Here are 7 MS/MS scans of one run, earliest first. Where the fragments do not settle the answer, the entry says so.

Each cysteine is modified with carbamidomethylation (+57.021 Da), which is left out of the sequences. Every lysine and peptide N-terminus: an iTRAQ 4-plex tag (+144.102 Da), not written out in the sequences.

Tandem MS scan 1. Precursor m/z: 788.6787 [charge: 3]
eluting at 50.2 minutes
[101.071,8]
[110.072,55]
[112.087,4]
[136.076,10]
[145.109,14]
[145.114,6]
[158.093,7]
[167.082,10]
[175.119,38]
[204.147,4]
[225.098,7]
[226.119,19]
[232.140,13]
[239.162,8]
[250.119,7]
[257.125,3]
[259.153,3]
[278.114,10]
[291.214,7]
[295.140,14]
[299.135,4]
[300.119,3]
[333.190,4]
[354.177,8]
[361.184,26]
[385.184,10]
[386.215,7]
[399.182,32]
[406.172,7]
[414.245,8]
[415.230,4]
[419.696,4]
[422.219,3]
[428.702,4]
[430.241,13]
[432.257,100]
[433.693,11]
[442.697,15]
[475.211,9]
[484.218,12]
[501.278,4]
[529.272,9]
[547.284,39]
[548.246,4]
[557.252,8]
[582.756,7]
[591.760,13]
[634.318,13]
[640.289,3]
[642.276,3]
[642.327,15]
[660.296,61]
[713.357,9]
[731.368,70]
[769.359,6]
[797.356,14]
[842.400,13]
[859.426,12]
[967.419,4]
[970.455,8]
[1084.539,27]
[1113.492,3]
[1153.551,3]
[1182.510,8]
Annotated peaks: imm. Q (101.071), imm. H (110.072), imm. R-NH3 (112.087), cleaved tag (145.109), y1-NH3 (158.093), y1 (175.119), a1 (204.147), int HS (225.098), int PQ (226.119), b1 (232.140), int QQ (257.125), int PSD (300.119), a2 (333.190), int PQQ (354.177), b2 (361.184), b6^2 (399.182), y4-H2O (414.245), y4-NH3 (415.230), a3 (430.241), y4 (432.257), b7-H2O^2 (433.693), b7^2 (442.697), b8-H2O^2 (484.218), y5-H2O (529.272), y5 (547.284), b9-H2O^2 (548.246), b9^2 (557.252), b10-H3PO4^2 (591.760), y6 (634.318), b11-H3PO4^2 (640.289), b5 (660.296), y7-H2O (713.357), y7 (731.368), a6 (769.359), b6 (797.356), y8-NH3 (842.400), y8 (859.426), b8-H2O (967.419), y9-NH3 (970.455), y10 (1084.539), b9 (1113.492), y11-H3PO4 (1153.551), b10-H3PO4 (1182.510)
Possible sequences:
- SEPSDHSTQS[Phospho]PQQPSN[Deamidated]GSLR - 90%
Theoretical neutral mass: 2363.0149 Da
Mass error: -0.2 ppm
Bond coverage: 13 of 19
Protein's organism: Mus musculus
Neutral mass: 2363.014 Da

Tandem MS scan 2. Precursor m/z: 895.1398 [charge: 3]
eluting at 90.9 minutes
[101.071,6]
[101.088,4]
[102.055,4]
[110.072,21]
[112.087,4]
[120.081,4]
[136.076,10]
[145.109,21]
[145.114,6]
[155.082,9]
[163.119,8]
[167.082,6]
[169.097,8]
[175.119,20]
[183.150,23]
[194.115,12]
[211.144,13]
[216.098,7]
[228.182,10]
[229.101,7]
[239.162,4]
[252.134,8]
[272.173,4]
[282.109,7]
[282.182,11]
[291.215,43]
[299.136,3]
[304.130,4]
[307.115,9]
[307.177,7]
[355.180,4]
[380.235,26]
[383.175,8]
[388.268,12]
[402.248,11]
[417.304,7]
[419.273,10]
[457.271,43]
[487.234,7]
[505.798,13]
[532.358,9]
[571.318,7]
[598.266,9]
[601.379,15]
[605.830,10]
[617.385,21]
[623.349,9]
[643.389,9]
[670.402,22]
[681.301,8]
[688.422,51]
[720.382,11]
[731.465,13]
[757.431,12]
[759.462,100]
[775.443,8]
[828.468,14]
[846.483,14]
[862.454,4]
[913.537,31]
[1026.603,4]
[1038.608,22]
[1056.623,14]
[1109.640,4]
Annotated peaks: imm. Q (101.071), imm. E (102.055), cleaved tag (145.109), int PG (155.082), int AP (169.097), int PI-CO (183.150), int PI (211.144), int SQ (216.098), int PM (229.101), int PGP (252.134), int API (282.182), y1 (291.215), b5^2 (380.235), int PGPM (383.175), y2-NH3 (402.248), b1 (417.304), y2 (419.273), b7^2 (457.271), b8^2 (505.798), y3 (532.358), b9^2 (571.318), int PGPMSQ (598.266), y4-H3PO4 (601.379), b10-H2O^2 (605.830), b3 (617.385), b4 (688.422), b12-H2O^2 (720.382), a5 (731.465), b5 (759.462), y6-H3PO4 (775.443), y7-H3PO4 (846.483), b7 (913.537), y9-H3PO4 (1056.623)
Possible sequences:
- KAEAAPGPMSQTAPIASSS[Phospho]LQK as its M+1 isotope - 85%
- KAEAAPGPMSQTAPIASS[Phospho]SLQK as its M+1 isotope - 5%
- KAEAAPGPMSQTAPIAS[Phospho]SSLQK as its M+1 isotope - 5%
Theoretical neutral mass: 2681.3825 Da
Bond coverage: 10 of 21
Protein's organism: Mus musculus
Neutral mass: 2682.398 Da (M+1 peak)

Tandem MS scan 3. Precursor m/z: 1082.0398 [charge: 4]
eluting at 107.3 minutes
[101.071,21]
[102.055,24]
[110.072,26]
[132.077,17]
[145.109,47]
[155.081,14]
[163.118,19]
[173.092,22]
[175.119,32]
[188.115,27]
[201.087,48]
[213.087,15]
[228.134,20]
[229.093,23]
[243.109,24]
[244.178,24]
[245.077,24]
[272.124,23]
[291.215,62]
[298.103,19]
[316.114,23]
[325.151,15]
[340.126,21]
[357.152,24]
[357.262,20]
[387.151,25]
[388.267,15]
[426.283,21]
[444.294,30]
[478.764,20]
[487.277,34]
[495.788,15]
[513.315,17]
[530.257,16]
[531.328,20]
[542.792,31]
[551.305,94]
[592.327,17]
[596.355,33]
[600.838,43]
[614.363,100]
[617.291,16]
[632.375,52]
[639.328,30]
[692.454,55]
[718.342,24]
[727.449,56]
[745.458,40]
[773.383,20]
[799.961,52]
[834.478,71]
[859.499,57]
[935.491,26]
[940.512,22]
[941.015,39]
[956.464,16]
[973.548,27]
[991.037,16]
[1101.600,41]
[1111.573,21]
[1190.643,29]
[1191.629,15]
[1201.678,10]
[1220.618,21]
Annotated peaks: imm. Q (101.071), imm. E (102.055), imm. H (110.072), cleaved tag (145.109), int PG (155.081), int AE-CO (173.092), int AE (201.087), int PD (213.087), int IN (228.134), int NN (229.093), int NQ (243.109), b1 (244.178), int DE (245.077), int AEA (272.124), y1 (291.215), int EAD-H2O (298.103), int EAD (316.114), int NNQ (357.152), b2 (357.262), int AEAD (387.151), b3-H2O (426.283), b3 (444.294), b4-H2O (513.315), b4 (531.328), b5-H2O (614.363), b5 (632.375), y3 (692.454), b6-H2O (727.449), b6 (745.458), y10^2 (799.961), y11-H3PO4^2 (834.478), b7 (859.499), y13-H3PO4^2 (940.512), y13-H3PO4^2 M+1 (941.015), b8 (973.548), y14-H3PO4^2 (991.037), b9 (1101.600)
Possible sequences:
- VLSSTINNQVAEADEAAEEETPDS[Phospho]PGVEKHDKEK as its M+2 isotope - 90%
Theoretical neutral mass: 4322.0926 Da
Bond coverage: 12 of 33
Protein's organism: Mus musculus
Neutral mass: 4324.130 Da (M+2 peak)

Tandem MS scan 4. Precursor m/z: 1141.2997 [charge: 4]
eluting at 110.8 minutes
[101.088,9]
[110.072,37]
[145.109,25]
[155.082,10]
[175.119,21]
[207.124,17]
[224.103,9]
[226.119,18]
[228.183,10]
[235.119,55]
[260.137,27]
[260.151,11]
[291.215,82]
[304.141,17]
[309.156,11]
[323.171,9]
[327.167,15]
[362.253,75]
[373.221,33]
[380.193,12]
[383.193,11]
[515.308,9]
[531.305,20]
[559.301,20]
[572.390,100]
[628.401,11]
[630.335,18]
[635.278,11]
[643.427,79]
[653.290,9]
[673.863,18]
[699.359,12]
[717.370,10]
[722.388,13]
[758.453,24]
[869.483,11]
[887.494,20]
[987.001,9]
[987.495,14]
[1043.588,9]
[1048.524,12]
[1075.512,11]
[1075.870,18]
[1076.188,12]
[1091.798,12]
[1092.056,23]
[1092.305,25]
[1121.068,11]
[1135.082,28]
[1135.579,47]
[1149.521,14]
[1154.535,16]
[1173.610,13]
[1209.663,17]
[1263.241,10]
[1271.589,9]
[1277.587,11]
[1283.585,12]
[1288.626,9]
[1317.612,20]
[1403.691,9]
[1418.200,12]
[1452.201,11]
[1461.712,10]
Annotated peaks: imm. H (110.072), cleaved tag (145.109), int PG (155.082), int PH-CO (207.124), int QP (226.119), int PH (235.119), b1 (260.137), y1 (291.215), int PPN (309.156), int QPP (323.171), y2 (362.253), b2 (373.221), int PPNA (380.193), int PGVE (383.193), a3 (531.305), b3 (559.301), y4 (572.390), b4 (630.335), y5 (643.427), y12-H3PO4^2 (673.863), b5-H2O (699.359), b5 (717.370), y13-H3PO4^2 (722.388), y6 (758.453), y7-H2O (869.483), y7 (887.494), b15-H3PO4^2 (987.001), b15-H3PO4^2 M+1 (987.495), y9 (1043.588), y20-H3PO4^2 (1048.524), b16-H2O^2 (1075.512), b18-H3PO4^2 (1135.082), b18-H3PO4^2 M+1 (1135.579), b8-H3PO4 (1173.610), y11-H3PO4 (1209.663), b8 (1271.589)
Possible sequences:
- DLWASKS[Phospho]DNEETLGRPAQPPNAGESPHS[Phospho]PGVEDAPIAK as its M+2 isotope - 65%
- DLWAS[Phospho]KSDNEETLGRPAQPPNAGESPHS[Phospho]PGVEDAPIAK as its M+2 isotope - 15%
- DLWASKSDNEET[Phospho]LGRPAQPPNAGESPHS[Phospho]PGVEDAPIAK as its M+2 isotope - 5%
Protein's organism: Mus musculus
Neutral mass: 4561.170 Da (M+2 peak)

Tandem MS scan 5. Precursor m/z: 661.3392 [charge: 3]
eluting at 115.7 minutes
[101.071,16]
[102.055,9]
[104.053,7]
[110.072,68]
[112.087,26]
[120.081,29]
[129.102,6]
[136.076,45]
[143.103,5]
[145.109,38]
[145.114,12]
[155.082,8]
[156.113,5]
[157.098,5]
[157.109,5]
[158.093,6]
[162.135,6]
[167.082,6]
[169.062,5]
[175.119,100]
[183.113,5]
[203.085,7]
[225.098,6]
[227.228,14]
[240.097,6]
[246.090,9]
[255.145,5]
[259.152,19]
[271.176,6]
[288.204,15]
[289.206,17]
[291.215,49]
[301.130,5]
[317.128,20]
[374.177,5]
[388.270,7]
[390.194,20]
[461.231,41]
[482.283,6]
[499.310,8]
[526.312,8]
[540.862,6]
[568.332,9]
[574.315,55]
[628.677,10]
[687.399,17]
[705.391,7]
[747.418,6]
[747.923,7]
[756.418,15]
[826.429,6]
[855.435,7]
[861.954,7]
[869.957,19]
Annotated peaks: imm. Q (101.071), imm. M (104.053), imm. H (110.072), imm. R-NH3 (112.087), imm. Y (136.076), cleaved tag (145.109), y1-H2O (157.109), y1-NH3 (158.093), y1 (175.119), int MA (203.085), b1 (259.152), int YH (301.130), b2 (390.194), b3 (461.231), y4-NH3 (482.283), y4 (499.310), y5-H3PO4 (568.332), b4 (574.315), b5 (687.399), y6-H3PO4 (705.391), y13-H3PO4^2 (747.418), y13-H3PO4^2 M+1 (747.923), b6-H2O (756.418)
Possible sequences:
- NMALLSQLYHS[Phospho]PARR as its M+1 isotope - 90%
Theoretical neutral mass: 1979.9887 Da
Bond coverage: 7 of 14
Protein's organism: Mus musculus
Neutral mass: 1980.996 Da (M+1 peak)

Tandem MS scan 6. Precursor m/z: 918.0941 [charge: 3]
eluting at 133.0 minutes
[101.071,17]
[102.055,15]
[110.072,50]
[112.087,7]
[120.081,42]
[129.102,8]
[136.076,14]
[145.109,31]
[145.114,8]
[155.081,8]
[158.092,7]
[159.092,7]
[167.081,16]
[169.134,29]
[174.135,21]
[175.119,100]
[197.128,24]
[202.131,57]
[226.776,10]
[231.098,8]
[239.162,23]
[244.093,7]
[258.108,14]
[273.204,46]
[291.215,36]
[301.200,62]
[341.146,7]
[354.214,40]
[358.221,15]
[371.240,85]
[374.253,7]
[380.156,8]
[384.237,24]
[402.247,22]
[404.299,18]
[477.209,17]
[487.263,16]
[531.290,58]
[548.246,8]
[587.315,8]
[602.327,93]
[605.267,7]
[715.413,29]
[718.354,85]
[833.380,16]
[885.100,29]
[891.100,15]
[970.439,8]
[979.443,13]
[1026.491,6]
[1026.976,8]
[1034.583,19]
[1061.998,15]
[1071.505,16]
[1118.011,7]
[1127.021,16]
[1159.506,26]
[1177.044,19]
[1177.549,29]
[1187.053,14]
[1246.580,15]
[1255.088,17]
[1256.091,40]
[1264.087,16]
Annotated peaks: imm. Q (101.071), imm. E (102.055), imm. R-NH3 (112.087), imm. F (120.081), cleaved tag (145.109), y1-NH3 (158.092), int PV-CO (169.134), a1 (174.135), y1 (175.119), int PV (197.128), b1 (202.131), int TE (231.098), int QE (258.108), a2 (273.204), b2 (301.200), y3-NH3 (354.214), y3 (371.240), a3 (374.253), b3-H2O (384.237), b3 (402.247), int QNFS (477.209), b4 (531.290), y5 (587.315), b5 (602.327), b6 (715.413), y6 (718.354), y7 (833.380), precursor-H3PO4^3 (885.100), y17-H3PO4^2 (1026.491), y18-H3PO4^2 (1061.998), y10-H3PO4 (1159.506), y20-H3PO4^2 (1177.044), y20-H3PO4^2 M+1 (1177.549)
Possible sequences:
- GVTEAIQNFSFRS[Phospho]QEDMSEPVR as its M+1 isotope - 85%
- GVTEAIQNFS[Phospho]FRSQEDMSEPVR as its M+1 isotope - 5%
Theoretical neutral mass: 2750.2493 Da
Bond coverage: 11 of 21
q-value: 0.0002
Protein's organism: Mus musculus
Neutral mass: 2751.260 Da (M+1 peak)

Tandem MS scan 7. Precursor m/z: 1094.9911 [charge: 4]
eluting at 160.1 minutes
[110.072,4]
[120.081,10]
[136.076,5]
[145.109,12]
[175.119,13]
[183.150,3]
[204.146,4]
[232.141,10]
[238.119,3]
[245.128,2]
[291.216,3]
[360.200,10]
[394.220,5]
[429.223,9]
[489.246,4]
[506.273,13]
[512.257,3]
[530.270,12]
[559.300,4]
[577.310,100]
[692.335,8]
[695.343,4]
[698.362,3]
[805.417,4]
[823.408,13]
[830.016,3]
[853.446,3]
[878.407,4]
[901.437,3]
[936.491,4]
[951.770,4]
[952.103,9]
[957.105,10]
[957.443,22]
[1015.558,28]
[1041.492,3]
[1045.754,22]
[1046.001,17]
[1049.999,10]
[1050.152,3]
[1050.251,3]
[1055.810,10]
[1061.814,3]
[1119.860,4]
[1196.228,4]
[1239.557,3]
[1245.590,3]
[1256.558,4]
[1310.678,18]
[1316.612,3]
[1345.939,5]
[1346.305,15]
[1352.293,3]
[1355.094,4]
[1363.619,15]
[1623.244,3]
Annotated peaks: imm. F (120.081), imm. Y (136.076), cleaved tag (145.109), y1 (175.119), a1 (204.146), b1 (232.141), y2-NH3 (245.128), b2 (360.200), b3-H2O (429.223), y4-NH3 (489.246), y4 (506.273), b4-H2O (530.270), y5-H2O (559.300), y5 (577.310), y6 (692.335), b5 (695.343), y7 (805.417), b6 (823.408), y16-H3PO4^2 (901.437), b7 (936.491), y9 (1015.558), y12-H3PO4 (1310.678), b21^2 (1316.612)
Possible sequences:
- SQSTFQLYSEAEREASWSEDRPGT[Phospho]PES[Phospho]PLLDAPFSR as its M+2 isotope - 75%
Neutral mass: 4375.935 Da (M+2 peak)

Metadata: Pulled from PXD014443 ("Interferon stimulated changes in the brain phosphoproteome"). The sample was taken from Mus musculus. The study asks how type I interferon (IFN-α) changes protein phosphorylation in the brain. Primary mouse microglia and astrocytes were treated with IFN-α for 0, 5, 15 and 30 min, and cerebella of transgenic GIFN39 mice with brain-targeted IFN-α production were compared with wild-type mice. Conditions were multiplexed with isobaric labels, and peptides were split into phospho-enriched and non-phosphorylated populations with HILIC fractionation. Sample conditions: material: primary astrocytes; extract: singly phosphorylated peptides; fraction: 2. Proteolysis: trypsin. Tandem mass spectra were obtained on Q Exactive.